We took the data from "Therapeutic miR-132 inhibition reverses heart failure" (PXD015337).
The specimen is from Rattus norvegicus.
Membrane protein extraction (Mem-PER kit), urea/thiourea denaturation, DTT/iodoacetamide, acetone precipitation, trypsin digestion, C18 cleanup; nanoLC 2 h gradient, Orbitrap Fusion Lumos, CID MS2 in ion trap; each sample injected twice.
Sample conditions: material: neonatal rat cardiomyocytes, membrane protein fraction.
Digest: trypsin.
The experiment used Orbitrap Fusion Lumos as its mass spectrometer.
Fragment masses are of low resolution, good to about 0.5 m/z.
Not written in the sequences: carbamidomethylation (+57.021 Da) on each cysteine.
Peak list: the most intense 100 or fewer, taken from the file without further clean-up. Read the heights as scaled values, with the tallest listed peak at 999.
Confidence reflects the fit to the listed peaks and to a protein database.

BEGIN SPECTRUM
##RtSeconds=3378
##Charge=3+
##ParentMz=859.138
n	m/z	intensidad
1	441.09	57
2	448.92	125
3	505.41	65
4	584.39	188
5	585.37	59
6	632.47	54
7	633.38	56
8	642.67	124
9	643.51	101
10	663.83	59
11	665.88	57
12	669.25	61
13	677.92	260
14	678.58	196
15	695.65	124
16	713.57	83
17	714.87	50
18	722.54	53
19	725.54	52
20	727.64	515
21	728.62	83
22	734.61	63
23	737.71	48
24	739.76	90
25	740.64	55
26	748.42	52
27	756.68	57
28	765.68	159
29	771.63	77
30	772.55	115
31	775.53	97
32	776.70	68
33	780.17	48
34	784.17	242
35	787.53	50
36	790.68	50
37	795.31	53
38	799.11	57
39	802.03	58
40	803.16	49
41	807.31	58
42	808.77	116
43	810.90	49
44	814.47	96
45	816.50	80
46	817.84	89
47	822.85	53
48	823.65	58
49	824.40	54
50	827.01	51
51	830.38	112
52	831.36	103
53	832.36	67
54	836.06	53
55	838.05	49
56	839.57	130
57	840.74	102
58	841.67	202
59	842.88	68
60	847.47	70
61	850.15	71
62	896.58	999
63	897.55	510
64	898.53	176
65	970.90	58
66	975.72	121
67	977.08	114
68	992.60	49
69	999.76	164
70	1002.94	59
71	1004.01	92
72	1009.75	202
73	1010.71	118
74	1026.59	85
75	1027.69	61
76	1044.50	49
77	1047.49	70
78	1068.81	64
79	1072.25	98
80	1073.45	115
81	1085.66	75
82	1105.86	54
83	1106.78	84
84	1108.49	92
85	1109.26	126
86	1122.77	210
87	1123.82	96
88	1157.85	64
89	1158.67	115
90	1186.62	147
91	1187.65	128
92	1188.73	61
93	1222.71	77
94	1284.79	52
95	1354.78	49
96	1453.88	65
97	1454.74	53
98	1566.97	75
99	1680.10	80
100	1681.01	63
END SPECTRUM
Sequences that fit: {"GVAEVLRDGECPAVIIPSKPLAQR": "99%"}
Modifications: only the fixed ones | Monoisotopic mass: 2574.3952 Da | Intensity explained: 39% | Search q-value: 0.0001 | Source protein: Choline transporter-like protein 2 (Slc44a2, B4F795) | Residues: 148-171 | Species: Rattus norvegicus | Neutral mass: 2574.392 Da | Order taken from the database: G1-L6, D8-E10, P17-K19, P20-R24
Assignments: y8 = 896.58; b14++ = 727.64; b13++ = 677.92; b15++ = 784.17; y10 = 1122.77; y9 = 1009.75; y5 = 584.39; b11 = 1186.62; b11 iso1 = 1187.65; y8++ = 448.92; y13++ = 695.65; b12++ = 642.67; y9 iso1 = 1010.71; y10 iso1 = 1123.82; y18++ = 1004.01; b10 = 1026.59; b15 = 1566.97; b14 = 1453.88; b10 iso1 = 1027.69; y5 iso1 = 585.37; b14 iso1 = 1454.74; b7 = 725.54; b13 = 1354.78; y9-NH3 = 992.60